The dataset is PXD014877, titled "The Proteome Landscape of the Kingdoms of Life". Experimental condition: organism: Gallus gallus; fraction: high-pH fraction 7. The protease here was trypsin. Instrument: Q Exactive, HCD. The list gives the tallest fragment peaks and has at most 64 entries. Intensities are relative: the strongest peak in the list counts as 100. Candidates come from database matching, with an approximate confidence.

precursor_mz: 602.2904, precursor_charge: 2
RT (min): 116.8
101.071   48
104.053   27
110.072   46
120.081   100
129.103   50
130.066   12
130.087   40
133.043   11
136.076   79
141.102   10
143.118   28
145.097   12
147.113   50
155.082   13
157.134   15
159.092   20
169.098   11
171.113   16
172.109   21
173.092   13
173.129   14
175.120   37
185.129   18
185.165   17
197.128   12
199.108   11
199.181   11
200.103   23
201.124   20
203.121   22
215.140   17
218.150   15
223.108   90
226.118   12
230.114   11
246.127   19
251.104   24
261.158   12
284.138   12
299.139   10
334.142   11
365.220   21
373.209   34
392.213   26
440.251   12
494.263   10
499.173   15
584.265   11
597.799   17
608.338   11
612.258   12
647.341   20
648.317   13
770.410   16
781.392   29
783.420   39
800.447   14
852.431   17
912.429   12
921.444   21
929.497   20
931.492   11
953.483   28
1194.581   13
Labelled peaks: 104.053 -> imm M | 120.081 -> imm F | 129.103 -> y1-18 | 130.087 -> y1-17 | 136.076 -> imm Y | 147.113 -> y1 | 201.124 -> y2-17 | 218.150 -> y2 | 223.108 -> a2 | 230.114 -> internal-TAG | 251.104 -> b2 | 334.142 -> b3-18 | 365.220 -> y3 | 781.392 -> y7 | 852.431 -> y8 | 953.483 -> y9
Proposed peptides:
* SYTAGMDIFAK (0.99)
Modified residues: none | Precursor error: +1.7 ppm | Intensity explained: 42% | Bond coverage: 6 of 10 | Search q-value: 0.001 | Protein match: Chloride intracellular channel 4 (CLIC4, A0A8V0Z0D3) | Organism: Gallus gallus | Cleavage: one end was not made by the enzyme | Order taken from the database: S1-Y2, G5-I8